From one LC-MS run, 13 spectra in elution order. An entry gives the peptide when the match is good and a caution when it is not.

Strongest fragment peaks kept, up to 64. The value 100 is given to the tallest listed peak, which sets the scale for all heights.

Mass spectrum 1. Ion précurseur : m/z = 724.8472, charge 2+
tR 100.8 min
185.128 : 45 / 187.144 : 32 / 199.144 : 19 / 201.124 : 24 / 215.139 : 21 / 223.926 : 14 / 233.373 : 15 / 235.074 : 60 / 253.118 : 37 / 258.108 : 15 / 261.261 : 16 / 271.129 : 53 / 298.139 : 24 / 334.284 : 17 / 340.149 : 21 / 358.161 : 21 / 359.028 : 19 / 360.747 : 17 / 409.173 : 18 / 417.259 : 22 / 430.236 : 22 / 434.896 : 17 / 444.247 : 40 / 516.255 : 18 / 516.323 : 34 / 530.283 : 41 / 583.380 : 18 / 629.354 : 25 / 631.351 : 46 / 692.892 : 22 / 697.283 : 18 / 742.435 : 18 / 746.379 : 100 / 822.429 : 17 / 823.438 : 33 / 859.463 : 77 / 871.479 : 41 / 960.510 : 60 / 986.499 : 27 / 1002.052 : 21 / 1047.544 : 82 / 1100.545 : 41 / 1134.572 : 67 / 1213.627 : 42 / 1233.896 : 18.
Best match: SM[+15.9949]INDELVFAHR via the M+1 peak
Confidence in the match: 0.90
Modified residues: oxidation on M2
Assignments: 235.074 (b2) | 340.149 (int. DEL-H2O) | 358.161 (int. DEL) | 530.283 (y4) | 629.354 (y5) | 742.435 (y6) | 871.479 (y7) | 986.499 (y8) | 1100.545 (y9) | 1213.627 (y10)

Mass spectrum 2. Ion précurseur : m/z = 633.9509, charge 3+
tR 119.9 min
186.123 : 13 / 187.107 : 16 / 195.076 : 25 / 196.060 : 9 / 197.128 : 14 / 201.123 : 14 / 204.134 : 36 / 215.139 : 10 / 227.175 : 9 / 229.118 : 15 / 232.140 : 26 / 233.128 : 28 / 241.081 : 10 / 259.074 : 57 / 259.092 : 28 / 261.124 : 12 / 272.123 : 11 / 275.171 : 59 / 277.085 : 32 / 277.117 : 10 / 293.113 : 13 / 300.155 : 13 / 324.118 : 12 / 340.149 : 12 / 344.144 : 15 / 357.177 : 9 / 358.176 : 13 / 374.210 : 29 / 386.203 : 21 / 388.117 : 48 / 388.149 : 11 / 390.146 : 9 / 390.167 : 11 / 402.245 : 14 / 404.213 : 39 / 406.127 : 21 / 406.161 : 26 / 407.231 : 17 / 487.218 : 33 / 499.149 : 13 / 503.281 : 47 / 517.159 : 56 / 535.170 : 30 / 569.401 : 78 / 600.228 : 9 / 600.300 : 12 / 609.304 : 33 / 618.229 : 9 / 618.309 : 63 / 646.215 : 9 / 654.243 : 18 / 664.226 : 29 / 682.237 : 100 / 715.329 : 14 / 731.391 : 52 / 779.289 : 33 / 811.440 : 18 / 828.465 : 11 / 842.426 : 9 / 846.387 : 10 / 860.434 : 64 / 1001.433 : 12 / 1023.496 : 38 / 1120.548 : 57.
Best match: EM[+15.9949]EEFPPYELDVEAGK via the M+1 peak
Confidence in the match: 0.99
Modified residues: oxidation on M2
Assignments: 186.123 (y2-H2O) | 187.107 (y2-NH3) | 201.123 (int. LD-CO) | 204.134 (y2) | 229.118 (int. LD) | 233.128 (int. PY-CO) | 241.081 (int. EE-H2O) | 259.074 (b2-H2O) | 259.092 (int. EE) | 261.124 (int. PY) | 275.171 (y3) | 277.085 (b2) | 277.117 (int. EF) | 293.113 (int. YE) | 300.155 (int. VEA) | 344.144 (int. DVE) | 357.177 (int. VEAG) | 358.176 (int. PPY) | 386.203 (y4-H2O) | 388.117 (b3-H2O) | 388.149 (int. EEF-H2O) | 390.167 (int. PYE) | 404.213 (y4) | 406.127 (b3) | 406.161 (int. EEF) | 487.218 (int. PPYE) | 503.281 (y5) | 517.159 (b4-H2O) | 535.170 (b4) | 600.300 (y6-H2O) | 609.304 (y11(2+)) | 618.309 (y6) | 654.243 (a5) | 664.226 (b5-H2O) | 682.237 (b5) | 715.329 (int. PPYELD) | 731.391 (y7) | 779.289 (b6) | 842.426 (y8-H2O) | 860.434 (y8) | 1023.496 (y9) | 1120.548 (y10)

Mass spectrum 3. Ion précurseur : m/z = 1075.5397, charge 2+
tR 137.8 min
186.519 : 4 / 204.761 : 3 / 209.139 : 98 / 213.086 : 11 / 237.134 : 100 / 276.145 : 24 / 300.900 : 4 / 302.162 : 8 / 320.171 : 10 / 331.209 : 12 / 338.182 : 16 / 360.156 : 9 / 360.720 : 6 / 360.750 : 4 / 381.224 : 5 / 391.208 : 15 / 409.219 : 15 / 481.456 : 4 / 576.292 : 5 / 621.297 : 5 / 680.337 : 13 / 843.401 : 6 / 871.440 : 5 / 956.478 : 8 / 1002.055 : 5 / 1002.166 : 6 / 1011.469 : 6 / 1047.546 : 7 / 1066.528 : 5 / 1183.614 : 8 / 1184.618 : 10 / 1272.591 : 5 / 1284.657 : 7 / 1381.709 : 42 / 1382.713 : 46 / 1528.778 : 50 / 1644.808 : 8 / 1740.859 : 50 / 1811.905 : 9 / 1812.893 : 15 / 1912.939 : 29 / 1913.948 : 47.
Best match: HVTAPDFPTGGIIYGYEGVR via the M+1 peak
Confidence in the match: 0.99
Modified residues: none
Assignments: 209.139 (a2) | 213.086 (int. PD) | 237.134 (b2) | 320.171 (b3-H2O) | 331.209 (y3) | 338.182 (b3) | 360.156 (int. PDF) | 381.224 (a4) | 391.208 (b4-H2O) | 409.219 (b4) | 621.297 (b6) | 680.337 (y6) | 843.401 (y7) | 956.478 (y8) | 1066.528 (prec-NH3(2+)) | 1183.614 (y11) | 1184.618 (y11 isotope) | 1284.657 (y12) | 1381.709 (y13) | 1382.713 (y13 isotope) | 1528.778 (y14) | 1740.859 (y16) | 1811.905 (y17) | 1812.893 (y17 isotope) | 1912.939 (y18) | 1913.948 (y18 isotope)

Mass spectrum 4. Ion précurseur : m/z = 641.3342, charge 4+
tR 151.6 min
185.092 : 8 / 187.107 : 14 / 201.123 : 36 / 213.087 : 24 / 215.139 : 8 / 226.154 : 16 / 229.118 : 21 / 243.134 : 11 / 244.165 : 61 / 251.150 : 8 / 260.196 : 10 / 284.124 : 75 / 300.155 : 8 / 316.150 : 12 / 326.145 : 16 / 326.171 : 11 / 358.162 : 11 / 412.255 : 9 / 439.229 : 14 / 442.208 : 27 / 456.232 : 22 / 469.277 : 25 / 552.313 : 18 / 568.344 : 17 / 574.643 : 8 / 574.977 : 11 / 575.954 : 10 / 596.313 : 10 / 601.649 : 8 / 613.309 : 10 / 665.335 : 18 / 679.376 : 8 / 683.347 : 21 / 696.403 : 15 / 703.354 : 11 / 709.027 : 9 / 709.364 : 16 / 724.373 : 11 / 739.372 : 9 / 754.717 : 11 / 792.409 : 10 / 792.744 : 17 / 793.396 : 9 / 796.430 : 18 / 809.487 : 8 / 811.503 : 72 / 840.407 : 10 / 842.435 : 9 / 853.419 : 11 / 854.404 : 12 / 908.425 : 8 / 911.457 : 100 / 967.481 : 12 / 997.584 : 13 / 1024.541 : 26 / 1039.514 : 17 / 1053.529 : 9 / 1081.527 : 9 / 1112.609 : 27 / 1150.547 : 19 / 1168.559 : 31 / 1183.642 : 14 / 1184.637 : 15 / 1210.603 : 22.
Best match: SVLHHEHHQQKPM[+15.9949]FLQVGPAPK via the M+1 peak
Confidence in the match: 0.85
Modified residues: oxidation on M13
Assignments: 187.107 (b2) | 226.154 (y2-H2O) | 244.165 (y2) | 412.255 (y4) | 469.277 (y5) | 568.344 (y6) | 574.643 (y15(3+)) | 574.977 (y15(3+) isotope) | 665.335 (b16(3+)) | 679.376 (y7-NH3) | 696.403 (y7) | 703.354 (b6) | 709.027 (y18(3+)) | 709.364 (y18(3+) isotope) | 754.717 (y19(3+)) | 792.409 (y20(3+)) | 792.744 (y20(3+) isotope) | 809.487 (y8) | 840.407 (b7)

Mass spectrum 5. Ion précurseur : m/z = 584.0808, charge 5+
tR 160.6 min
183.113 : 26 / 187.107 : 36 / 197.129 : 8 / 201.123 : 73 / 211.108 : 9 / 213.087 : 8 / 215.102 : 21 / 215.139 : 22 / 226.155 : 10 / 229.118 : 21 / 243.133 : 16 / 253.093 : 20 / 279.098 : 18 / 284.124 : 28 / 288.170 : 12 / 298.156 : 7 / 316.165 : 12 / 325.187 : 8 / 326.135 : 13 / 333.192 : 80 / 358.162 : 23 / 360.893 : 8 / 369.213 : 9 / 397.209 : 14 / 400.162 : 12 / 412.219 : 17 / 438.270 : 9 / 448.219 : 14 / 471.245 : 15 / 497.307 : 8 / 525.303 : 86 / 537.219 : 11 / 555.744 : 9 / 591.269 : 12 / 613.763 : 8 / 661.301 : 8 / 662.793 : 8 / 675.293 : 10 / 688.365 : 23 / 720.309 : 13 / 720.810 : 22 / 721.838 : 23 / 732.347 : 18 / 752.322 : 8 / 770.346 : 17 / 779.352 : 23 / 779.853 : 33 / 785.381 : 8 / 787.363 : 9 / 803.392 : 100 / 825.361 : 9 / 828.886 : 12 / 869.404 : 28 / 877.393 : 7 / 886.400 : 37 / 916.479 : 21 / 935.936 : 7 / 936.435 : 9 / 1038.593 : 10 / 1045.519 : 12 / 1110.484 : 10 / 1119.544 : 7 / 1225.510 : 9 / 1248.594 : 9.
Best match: KPDALYDLEVDVDGHEHIHFHDWK via the M+1 peak
Confidence in the match: 0.99
Modified residues: none
Assignments: 187.107 (int. VD-CO) | 201.123 (int. DL-CO) | 213.087 (int. PD) | 215.102 (int. VD) | 215.139 (int. LE-CO) | 226.155 (b2) | 229.118 (int. DL) | 243.133 (int. LE) | 253.093 (int. HD) | 279.098 (int. YD) | 284.124 (int. PDA) | 316.165 (y2-NH3) | 333.192 (y2) | 358.162 (y5-NH3(2+)) | 397.209 (int. PDAL) | 400.162 (int. FHD) | 412.219 (b4) | 448.219 (y3) | 497.307 (a5) | 525.303 (b5) | 537.219 (int. HFHD) | 591.269 (y14(3+)) | 688.365 (b6) | 721.838 (y11(2+)) | 732.347 (y5) | 770.346 (y12-H2O(2+)) | 779.352 (y12(2+)) | 779.853 (y12(2+) isotope) | 785.381 (b7-H2O) | 803.392 (b7) | 828.886 (y13(2+)) | 869.404 (y6) | 877.393 (y14-H2O(2+)) | 886.400 (y14(2+)) | 916.479 (b8) | 935.936 (y15(2+)) | 936.435 (y15(2+) isotope) | 1045.519 (b9) | 1119.544 (y8) | 1248.594 (y9)

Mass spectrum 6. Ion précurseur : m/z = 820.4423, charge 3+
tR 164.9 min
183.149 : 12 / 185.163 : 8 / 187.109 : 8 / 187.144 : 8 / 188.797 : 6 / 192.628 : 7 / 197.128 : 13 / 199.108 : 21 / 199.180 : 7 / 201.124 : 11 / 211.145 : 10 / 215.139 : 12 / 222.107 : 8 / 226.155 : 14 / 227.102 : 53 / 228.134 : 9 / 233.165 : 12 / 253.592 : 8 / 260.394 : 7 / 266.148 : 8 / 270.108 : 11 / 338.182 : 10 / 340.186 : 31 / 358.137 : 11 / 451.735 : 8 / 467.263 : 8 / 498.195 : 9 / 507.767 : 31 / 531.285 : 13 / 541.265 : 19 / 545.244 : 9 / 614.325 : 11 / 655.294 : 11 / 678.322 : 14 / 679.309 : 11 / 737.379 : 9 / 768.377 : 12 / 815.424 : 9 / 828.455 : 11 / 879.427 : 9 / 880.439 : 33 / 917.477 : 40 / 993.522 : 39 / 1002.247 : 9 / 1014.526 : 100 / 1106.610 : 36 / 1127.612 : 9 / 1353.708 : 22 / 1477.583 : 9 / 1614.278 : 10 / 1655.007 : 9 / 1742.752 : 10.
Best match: PKPEIDEALLPELPPSVQEVMK
Confidence in the match: 0.90
Modified residues: none
Assignments: 226.155 (b2) | 340.186 (int. PEI) | 507.767 (y9(2+)) | 541.265 (int. PSVQE) | 655.294 (int. PEIDEA) | 880.439 (b8) | 917.477 (y8) | 993.522 (b9) | 1014.526 (y9) | 1106.610 (b10) | 1127.612 (y10) | 1353.708 (y12)

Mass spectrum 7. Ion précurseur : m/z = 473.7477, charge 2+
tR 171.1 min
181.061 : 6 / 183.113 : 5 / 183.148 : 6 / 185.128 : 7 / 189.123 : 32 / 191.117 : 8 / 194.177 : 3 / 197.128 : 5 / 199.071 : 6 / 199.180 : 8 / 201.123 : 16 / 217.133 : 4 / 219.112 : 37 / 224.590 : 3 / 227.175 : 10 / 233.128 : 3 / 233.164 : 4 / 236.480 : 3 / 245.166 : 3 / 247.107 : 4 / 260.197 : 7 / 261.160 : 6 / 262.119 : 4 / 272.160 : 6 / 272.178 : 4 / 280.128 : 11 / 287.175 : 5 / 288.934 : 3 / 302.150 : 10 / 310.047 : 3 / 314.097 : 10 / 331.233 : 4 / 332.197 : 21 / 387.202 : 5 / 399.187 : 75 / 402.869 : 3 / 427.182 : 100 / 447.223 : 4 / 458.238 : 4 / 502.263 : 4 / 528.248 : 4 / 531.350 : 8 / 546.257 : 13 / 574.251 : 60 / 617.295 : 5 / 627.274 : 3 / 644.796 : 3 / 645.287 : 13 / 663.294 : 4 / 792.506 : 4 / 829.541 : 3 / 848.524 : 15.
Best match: [-18.0106]-ESDIFAILG
Confidence in the match: 0.75
Assignments: 181.061 (b2-H2O) | 189.123 (y2) | 199.071 (b2) | 314.097 (b3) | 332.197 (int. IFA) | 399.187 (a4) | 427.182 (b4) | 447.223 (int. DIFA) | 546.257 (a5) | 574.251 (b5) | 617.295 (a6) | 627.274 (b6-H2O) | 645.287 (b6)

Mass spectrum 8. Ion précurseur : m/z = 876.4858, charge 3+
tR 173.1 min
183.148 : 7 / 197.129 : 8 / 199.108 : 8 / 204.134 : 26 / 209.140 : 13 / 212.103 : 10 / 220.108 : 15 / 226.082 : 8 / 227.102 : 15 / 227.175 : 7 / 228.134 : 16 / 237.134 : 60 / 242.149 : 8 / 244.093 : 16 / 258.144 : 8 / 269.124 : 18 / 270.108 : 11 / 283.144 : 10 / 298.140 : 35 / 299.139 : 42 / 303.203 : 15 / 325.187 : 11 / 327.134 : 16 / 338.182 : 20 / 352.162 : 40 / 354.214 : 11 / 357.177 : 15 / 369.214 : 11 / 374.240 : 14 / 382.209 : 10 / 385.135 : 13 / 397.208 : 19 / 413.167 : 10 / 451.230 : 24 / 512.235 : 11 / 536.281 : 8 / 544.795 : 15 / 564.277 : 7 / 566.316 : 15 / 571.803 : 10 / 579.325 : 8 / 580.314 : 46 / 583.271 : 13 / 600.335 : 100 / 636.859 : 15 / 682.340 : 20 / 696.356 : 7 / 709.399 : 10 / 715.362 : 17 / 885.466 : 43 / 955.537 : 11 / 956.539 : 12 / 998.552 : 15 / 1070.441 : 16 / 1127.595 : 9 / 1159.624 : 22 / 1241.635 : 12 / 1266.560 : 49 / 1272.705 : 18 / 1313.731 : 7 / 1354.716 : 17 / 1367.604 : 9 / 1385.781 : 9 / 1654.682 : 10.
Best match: VHDVKPGNIAGAIINEIGLDPEAVGK via the M+1 peak
Confidence in the match: 0.90
Modified residues: none
Assignments: 199.108 (int. PE-CO) | 204.134 (y2) | 209.140 (a2) | 226.082 (int. NE-H2O) | 227.102 (int. PE) | 227.175 (int. II) | 228.134 (int. NI) | 237.134 (b2) | 242.149 (int. IAG) | 244.093 (int. NE) | 269.124 (int. PGN) | 298.140 (int. PEA) | 303.203 (y3) | 352.162 (b3) | 357.177 (int. INE) | 374.240 (y4) | 382.209 (int. PGNI) | 397.208 (int. PEAV) | 413.167 (int. DPEA) | 451.230 (b4) | 536.281 (b11-NH3(2+)) | 544.795 (b11(2+)) | 571.803 (b12-NH3(2+)) | 579.325 (b5) | 580.314 (b12(2+)) | 600.335 (y6) | 636.859 (b13(2+)) | 715.362 (y7) | 885.466 (y9) | 956.539 (b19(2+)) | 998.552 (y10) | 1127.595 (y11) | 1159.624 (b12) | 1241.635 (y12) | 1272.705 (b13) | 1354.716 (y13) | 1385.781 (b14)

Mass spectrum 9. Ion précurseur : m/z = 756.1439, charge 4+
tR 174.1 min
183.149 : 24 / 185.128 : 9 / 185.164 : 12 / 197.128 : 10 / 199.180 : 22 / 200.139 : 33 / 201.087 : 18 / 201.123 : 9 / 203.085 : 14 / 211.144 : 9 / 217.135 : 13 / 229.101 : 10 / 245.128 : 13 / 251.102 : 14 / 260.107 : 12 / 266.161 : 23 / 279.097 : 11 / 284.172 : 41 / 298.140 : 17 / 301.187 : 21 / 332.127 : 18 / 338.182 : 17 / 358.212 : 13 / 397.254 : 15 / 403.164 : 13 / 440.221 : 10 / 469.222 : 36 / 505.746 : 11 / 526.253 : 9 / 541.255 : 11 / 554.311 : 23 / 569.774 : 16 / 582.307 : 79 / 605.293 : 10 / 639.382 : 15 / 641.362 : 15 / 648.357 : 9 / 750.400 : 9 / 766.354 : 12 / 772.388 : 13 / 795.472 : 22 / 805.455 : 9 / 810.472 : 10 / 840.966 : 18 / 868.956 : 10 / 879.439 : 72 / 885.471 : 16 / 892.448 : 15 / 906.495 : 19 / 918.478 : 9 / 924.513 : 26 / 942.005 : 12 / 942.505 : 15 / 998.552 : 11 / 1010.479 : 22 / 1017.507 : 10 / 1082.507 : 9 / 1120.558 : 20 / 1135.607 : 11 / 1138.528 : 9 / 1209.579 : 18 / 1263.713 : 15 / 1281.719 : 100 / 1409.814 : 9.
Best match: LMSHIPAEMQAMAEAKPFIEGVELIHK via the M+1 peak
Confidence in the match: 0.99
Modified residues: none
Assignments: 183.149 (int. IP-CO) | 200.139 (int. AK) | 201.087 (int. AE) | 203.085 (int. AM) | 211.144 (int. IP) | 217.135 (a2) | 245.128 (b2) | 260.107 (int. MQ) | 266.161 (y2-H2O) | 284.172 (y2) | 298.140 (int. PAE) | 332.127 (int. AEM) | 338.182 (int. SHI) | 358.212 (int. PFI) | 397.254 (y3) | 403.164 (int. AMAE) | 440.221 (b8(2+)) | 469.222 (b4) | 505.746 (b9(2+)) | 554.311 (a5) | 569.774 (b10(2+)) | 582.307 (b5) | 605.293 (b11(2+)) | 639.382 (y5) | 641.362 (y11(2+)) | 750.400 (b7) | 795.472 (y7) | 805.455 (y14(2+)) | 840.966 (y15(2+)) | 879.439 (b8) | 906.495 (y16(2+)) | 924.513 (y8) | 942.005 (y17(2+)) | 942.505 (y17(2+) isotope) | 1010.479 (b9) | 1138.528 (b10) | 1209.579 (b11) | 1263.713 (y11-H2O) | 1281.719 (y11) | 1409.814 (y12)

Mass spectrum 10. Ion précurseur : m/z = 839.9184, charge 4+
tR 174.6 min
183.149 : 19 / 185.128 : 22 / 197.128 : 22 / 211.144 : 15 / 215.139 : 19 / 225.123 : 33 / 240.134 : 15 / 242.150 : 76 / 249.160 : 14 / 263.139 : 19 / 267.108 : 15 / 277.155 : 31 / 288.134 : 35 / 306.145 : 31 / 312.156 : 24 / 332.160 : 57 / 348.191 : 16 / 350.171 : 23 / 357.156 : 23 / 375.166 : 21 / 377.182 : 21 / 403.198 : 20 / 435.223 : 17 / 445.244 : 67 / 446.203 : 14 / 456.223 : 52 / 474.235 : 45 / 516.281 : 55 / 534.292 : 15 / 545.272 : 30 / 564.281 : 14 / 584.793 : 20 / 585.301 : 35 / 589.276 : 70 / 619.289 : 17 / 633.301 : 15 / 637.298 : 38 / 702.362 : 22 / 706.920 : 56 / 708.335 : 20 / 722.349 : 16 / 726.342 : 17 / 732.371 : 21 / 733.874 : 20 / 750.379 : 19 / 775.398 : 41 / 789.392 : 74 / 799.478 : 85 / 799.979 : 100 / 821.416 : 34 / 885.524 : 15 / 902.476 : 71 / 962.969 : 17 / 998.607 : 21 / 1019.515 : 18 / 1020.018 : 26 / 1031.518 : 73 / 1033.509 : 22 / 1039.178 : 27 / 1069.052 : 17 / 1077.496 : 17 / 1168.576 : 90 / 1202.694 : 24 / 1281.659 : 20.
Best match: IQFSQDYSHLVLTLEDGQIHELSLPAMDR via the M+1 peak
Confidence in the match: 0.60
Other candidates: IQFSQ[+0.9840]DYSHLVLTLEDGQIHELSLPAMDR, 0.30
Deamidation and a 13C precursor both add about 1 Da.
Assignments (first sequence): 225.123 (b2-NH3) | 242.150 (b2) | 584.793 (y10(2+)) | 589.276 (y5) | 702.362 (y6) | 733.874 (y13(2+)) | 789.392 (y7) | 902.476 (y8) | 962.969 (y17(2+)) | 1019.515 (y18(2+)) | 1020.018 (y18(2+) isotope) | 1031.518 (y9) | 1069.052 (y19(2+)) | 1168.576 (y10) | 1281.659 (y11)

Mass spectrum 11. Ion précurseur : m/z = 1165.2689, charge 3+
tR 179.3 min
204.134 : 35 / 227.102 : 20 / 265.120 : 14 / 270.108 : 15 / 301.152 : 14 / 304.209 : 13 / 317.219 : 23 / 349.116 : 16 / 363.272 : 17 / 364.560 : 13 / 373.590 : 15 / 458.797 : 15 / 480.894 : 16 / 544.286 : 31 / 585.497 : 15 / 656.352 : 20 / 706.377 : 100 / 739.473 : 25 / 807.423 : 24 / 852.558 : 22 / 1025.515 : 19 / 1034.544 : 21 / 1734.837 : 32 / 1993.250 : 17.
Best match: VKADLLVLATGM[+15.9949]VSNMVPDGMSVNNLTPEYIGK via the M+1 peak
Confidence in the match: 0.45
Other candidates: VKADLLVLATGMVSNM[+15.9949]VPDGMSVNNLTPEYIGK via the M+1 peak, 0.40
Localization is not certain.
Assignments (first sequence): 204.134 (y2) | 227.102 (int. PE) | 270.108 (int. PDG) | 301.152 (int. VSN) | 317.219 (y3) | 706.377 (y6) | 739.473 (b7) | 807.423 (y7) | 852.558 (b8) | 1034.544 (y9) | 1734.837 (y16)

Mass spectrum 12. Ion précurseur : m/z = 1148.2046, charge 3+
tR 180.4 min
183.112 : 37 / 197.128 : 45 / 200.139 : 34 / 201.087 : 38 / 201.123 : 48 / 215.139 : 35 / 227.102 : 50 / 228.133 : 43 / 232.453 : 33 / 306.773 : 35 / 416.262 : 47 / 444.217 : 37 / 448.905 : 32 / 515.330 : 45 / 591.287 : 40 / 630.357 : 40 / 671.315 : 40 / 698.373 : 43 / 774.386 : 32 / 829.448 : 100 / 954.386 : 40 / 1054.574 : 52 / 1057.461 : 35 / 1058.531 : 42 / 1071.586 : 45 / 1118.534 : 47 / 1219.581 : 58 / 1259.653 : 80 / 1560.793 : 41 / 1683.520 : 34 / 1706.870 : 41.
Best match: GFSDEYLIM[+15.9949]SSMAQSAFATQSTELAQDVLQR via the M+2 peak
Confidence in the match: 0.35
Other candidates: GFSDEYLIMSSM[+15.9949]AQSAFATQSTELAQDVLQR via the M+2 peak, 0.20
Localization is not certain.
Assignments (first sequence): 416.262 (y3) | 515.330 (y4) | 630.357 (y5) | 829.448 (y7) | 1071.586 (y9) | 1259.653 (y11) | 1706.870 (y15)

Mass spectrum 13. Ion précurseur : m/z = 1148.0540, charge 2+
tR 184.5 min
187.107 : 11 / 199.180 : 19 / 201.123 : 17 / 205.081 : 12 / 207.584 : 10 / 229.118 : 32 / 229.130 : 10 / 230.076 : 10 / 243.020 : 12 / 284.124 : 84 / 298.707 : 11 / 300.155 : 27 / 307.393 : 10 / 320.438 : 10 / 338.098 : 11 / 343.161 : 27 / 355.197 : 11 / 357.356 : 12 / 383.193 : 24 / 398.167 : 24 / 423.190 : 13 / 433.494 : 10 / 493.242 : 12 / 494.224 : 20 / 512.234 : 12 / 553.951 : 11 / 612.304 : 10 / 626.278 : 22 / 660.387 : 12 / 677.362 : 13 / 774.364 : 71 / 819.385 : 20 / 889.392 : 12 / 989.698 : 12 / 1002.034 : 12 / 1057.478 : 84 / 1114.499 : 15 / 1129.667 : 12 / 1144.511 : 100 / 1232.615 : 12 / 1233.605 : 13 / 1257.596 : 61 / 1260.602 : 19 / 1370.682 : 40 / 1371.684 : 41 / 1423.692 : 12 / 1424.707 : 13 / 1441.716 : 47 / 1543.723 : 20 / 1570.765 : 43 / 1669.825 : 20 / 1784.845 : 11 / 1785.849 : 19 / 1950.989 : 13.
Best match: LDNPADVEALLSPADYSALIGE with a sodium ion in place of a proton (+21.982 Da); the site is not settled
Confidence in the match: 0.90
Assignments: 201.123 (a2) | 205.081 (y2) | 229.118 (b2) | 230.076 (int. DN) | 284.124 (int. PAD) | 300.155 (y3-H2O) | 343.161 (b3) | 383.193 (int. PADV) | 398.167 (int. DNPA) | 423.190 (b4-NH3) | 493.242 (b5-H2O) | 494.224 (b5-NH3) | 512.234 (int. PADVE) | 626.278 (b6) | 889.392 (y8) | 1057.478 (y10) | 1144.511 (y11) | 1257.596 (y12) | 1370.682 (y13) | 1371.684 (y13 isotope) | 1423.692 (y14-H2O) | 1424.707 (y14-H2O isotope) | 1441.716 (y14) | 1543.723 (b15) | 1570.765 (y15) | 1669.825 (y16) | 1784.845 (y17) | 1785.849 (y17 isotope)

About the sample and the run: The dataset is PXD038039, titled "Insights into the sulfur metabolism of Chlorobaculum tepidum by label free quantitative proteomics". The sample originates from Chlorobaculum tepidum TLS. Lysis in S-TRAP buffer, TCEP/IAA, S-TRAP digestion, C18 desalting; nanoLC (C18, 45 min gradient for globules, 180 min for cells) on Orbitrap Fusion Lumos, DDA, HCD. Experimental condition: material: whole cell lysate; time: 20 hours post incubation. Peptides were produced with trypsin as the protease. Fragmentation method: HCD.